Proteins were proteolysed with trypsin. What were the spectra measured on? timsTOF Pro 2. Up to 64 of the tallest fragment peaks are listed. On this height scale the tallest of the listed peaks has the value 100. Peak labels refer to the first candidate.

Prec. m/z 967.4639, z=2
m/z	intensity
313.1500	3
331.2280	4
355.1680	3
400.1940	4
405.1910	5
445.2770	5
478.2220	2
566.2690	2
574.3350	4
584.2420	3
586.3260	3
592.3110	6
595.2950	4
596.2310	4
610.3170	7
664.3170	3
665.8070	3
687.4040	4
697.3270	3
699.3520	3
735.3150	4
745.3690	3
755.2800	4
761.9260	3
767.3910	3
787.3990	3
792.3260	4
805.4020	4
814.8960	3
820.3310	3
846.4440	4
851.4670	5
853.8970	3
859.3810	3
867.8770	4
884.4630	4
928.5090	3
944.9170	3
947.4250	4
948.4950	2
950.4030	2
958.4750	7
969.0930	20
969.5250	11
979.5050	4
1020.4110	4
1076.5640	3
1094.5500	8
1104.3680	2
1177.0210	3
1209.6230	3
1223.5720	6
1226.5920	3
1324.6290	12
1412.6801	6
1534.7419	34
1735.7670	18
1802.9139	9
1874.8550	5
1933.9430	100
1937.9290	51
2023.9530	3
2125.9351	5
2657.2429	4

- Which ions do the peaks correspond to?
  * 331.23 = y3 +ALK
* 445.28 = y4 +N
* 687.40 = y6 +LE
* 979.51 = y8 +EY
* 1094.55 = y9 +D
* 1223.57 = y10 +E
* 1324.63 = y11 +T
* 1534.74 = y13 +PI
* 610.32 = b6
* 592.31 = b6-H2O
* 958.48 = prec-H2O(2+)
* 1933.94 = prec

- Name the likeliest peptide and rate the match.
  LDGNPITEDEYLENALK
Assignment confidence: high

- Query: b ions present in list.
  b6.

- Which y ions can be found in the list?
  y3, y4, y6, y8, y9, y10, y11 and y13.

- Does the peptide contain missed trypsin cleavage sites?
  It has none.

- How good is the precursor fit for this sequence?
  The error is -9.5 ppm, given a calculated m/z of 967.4731.